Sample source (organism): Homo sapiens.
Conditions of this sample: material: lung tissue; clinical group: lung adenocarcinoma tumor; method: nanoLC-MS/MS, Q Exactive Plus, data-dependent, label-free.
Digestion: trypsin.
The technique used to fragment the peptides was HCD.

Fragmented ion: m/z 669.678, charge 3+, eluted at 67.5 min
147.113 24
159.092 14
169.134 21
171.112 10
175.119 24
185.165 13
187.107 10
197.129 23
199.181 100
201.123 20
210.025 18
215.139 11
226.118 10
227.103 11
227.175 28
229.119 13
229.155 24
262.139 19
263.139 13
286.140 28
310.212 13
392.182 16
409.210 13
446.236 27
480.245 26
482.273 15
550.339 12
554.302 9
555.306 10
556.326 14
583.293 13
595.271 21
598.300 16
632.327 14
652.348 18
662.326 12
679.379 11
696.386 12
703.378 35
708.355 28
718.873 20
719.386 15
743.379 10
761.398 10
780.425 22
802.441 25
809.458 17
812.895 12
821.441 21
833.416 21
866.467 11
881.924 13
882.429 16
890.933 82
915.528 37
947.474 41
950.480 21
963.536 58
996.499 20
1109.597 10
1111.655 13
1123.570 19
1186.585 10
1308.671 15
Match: LIDNN[Deamidated]KTEKEILDAFDK
Probability correct: 55%
Not ruled out: LIDN[Deamidated]NKTEKEILDAFDK 45%
Protein: Prosaposin (PSAP, P07602); Neutral mass: 2006.012 Da
What each peak is, taking the likeliest candidate:
147.113: y1
199.181: a2
201.123: internal ID-CO
227.175: b2
229.119: internal ID
262.139: y2
392.182: y3-NH3
409.210: y3
480.245: y4
595.271: y5
708.355: y6
821.441: y7
833.416: y14(2+)
881.924: y15-H2O(2+)
882.429: y15-H2O(2+) isotope
890.933: y15(2+)
947.474: y16(2+)
950.480: y8
1186.585: b10
1308.671: y11